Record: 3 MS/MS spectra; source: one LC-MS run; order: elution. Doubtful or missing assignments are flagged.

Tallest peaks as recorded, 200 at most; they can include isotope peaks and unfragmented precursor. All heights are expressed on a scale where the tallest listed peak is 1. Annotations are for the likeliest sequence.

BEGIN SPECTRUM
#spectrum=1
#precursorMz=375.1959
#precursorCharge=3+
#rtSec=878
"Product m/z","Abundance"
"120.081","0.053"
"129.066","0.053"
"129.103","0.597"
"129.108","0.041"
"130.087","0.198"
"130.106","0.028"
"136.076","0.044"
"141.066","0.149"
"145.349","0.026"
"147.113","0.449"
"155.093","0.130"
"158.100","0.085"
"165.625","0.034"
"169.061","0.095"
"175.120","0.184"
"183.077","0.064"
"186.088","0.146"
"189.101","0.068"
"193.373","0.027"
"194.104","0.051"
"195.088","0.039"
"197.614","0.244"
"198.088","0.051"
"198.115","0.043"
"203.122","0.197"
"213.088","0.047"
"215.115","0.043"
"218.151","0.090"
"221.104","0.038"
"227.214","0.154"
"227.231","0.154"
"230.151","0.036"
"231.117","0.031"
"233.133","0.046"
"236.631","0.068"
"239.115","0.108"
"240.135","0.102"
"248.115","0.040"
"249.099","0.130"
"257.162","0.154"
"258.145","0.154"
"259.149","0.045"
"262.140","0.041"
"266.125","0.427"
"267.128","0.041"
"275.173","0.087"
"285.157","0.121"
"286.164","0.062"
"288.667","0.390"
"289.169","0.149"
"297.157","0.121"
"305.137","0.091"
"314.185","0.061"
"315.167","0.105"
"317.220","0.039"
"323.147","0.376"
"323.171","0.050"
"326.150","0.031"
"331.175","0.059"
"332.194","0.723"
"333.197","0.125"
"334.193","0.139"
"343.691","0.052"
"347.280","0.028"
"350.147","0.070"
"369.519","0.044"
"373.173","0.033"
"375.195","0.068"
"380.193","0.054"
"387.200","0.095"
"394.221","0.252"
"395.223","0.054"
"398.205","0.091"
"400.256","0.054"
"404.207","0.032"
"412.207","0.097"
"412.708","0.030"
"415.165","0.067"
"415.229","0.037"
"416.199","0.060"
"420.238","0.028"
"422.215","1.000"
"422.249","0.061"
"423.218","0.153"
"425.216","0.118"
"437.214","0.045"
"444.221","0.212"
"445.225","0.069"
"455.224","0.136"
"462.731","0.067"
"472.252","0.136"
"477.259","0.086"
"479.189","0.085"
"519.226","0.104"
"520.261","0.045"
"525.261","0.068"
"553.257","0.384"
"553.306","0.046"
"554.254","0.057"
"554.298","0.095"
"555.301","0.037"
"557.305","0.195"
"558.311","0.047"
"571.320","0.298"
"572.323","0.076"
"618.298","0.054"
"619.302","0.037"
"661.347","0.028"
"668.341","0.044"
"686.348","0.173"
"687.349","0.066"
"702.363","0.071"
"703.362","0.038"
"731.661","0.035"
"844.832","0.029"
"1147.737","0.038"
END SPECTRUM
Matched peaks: no assignments
Sequence: unassigned

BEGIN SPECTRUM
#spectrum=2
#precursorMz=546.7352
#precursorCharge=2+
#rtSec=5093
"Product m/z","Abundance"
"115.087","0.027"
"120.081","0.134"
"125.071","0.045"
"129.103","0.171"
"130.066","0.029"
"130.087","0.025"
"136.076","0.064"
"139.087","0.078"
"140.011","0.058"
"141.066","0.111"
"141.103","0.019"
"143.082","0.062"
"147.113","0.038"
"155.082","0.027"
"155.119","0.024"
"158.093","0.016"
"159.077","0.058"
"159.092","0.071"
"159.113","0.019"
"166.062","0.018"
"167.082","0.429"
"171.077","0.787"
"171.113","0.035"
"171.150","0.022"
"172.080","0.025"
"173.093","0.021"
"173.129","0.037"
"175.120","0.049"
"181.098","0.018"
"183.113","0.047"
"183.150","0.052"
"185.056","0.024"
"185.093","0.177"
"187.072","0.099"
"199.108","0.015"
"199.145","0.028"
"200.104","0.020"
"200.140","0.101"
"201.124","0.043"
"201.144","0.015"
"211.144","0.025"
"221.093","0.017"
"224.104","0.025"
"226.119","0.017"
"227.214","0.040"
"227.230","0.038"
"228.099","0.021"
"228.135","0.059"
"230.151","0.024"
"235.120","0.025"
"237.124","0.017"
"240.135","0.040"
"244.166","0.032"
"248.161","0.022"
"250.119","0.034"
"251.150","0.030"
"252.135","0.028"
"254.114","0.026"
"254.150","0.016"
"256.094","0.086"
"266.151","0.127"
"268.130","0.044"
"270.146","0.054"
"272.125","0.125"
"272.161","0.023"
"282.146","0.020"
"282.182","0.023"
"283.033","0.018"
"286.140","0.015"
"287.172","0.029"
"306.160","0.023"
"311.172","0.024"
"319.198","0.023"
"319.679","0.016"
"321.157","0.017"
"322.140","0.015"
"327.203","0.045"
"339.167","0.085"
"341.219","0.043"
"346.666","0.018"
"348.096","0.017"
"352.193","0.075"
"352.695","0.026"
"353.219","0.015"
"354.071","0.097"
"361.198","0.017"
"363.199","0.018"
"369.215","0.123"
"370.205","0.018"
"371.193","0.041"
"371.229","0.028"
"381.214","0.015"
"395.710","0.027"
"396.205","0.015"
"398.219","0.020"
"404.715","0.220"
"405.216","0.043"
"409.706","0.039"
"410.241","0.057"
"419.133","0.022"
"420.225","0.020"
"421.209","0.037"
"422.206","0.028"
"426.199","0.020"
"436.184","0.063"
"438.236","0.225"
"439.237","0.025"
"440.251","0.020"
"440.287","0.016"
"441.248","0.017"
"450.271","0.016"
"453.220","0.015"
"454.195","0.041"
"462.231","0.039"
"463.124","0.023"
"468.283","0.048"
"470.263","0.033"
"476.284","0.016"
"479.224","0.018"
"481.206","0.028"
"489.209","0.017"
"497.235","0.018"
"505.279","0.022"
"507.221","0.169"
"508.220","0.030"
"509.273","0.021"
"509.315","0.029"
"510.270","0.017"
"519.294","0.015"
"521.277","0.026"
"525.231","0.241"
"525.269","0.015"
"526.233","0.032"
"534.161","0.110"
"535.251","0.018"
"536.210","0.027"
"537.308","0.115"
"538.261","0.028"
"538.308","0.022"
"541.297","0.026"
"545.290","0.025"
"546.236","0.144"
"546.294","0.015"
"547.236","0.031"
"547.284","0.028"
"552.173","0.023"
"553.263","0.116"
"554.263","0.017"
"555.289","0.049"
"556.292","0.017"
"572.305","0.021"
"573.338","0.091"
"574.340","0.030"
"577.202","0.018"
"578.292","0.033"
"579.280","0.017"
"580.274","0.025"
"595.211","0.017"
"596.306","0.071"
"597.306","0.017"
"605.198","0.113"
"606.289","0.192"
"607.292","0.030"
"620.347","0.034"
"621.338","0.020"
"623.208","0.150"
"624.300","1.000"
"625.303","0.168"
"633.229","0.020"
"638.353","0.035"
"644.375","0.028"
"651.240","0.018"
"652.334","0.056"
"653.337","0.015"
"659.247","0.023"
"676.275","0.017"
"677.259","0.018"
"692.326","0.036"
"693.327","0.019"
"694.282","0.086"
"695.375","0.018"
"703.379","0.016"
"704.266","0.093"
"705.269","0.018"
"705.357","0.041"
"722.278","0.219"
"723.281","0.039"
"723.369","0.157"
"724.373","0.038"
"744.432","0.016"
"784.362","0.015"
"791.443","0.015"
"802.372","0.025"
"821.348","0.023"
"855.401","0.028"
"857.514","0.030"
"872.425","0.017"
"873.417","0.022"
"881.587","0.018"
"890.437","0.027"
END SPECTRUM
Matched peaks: no assignments
Sequence: no peptide assigned

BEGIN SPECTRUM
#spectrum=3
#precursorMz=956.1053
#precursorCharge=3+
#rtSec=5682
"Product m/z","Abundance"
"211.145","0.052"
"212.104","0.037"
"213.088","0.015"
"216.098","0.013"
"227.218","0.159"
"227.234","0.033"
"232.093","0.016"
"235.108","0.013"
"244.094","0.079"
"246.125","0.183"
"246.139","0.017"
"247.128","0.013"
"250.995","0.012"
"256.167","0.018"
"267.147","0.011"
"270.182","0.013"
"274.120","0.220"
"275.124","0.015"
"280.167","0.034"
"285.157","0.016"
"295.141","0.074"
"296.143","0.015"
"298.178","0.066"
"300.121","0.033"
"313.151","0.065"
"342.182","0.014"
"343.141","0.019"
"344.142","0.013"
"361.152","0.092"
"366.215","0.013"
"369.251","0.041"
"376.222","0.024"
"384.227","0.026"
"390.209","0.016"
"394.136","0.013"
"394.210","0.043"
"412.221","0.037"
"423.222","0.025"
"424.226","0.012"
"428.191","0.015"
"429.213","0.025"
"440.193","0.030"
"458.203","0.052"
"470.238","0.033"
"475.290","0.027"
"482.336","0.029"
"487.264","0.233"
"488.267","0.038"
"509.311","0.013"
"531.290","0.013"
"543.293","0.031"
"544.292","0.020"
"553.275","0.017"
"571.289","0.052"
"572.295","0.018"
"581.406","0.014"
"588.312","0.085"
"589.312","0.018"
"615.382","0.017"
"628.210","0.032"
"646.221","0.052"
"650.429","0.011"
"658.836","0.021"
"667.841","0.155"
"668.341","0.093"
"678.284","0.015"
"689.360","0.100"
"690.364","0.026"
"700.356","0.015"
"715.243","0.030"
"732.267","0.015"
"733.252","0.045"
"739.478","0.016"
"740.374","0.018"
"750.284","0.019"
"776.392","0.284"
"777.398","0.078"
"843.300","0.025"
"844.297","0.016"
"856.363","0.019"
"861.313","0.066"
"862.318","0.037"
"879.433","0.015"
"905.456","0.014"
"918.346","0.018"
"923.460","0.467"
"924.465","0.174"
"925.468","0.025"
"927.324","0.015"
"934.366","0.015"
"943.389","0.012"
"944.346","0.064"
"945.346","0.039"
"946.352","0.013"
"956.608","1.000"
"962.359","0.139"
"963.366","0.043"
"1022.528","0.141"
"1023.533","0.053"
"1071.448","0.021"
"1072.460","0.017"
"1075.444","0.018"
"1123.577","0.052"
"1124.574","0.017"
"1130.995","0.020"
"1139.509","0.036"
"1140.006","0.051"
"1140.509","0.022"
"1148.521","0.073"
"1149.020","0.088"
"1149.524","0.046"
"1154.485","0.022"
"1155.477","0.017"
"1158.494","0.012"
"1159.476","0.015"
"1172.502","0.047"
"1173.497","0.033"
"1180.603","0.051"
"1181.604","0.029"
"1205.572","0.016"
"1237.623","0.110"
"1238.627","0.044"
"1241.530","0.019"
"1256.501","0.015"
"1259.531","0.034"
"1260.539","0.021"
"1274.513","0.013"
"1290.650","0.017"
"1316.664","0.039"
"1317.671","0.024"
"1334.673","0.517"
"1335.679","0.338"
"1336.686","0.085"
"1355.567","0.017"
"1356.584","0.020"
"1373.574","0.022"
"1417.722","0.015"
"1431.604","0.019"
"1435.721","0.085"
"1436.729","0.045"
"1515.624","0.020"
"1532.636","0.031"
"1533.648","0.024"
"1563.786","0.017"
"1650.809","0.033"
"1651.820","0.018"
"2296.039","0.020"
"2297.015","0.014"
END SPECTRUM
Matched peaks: no assignments
Sequence: no peptide assigned

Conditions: Derived from Danio rerio. The study asks how the germline-specific cap-binding protein eIF4E1b stores and represses maternal mRNAs in zebrafish. Interaction partners were identified by anti-GFP immunoprecipitation with mass spectrometry from oocytes and embryos expressing GFP-tagged eIF4E1b or eIF4E1c, with wild-type lysates as bead controls. TMT proteomics of embryo stages and proteomics of mutant gonads were also performed. Proteolytic enzyme: trypsin. Ion dissociation was performed by HCD.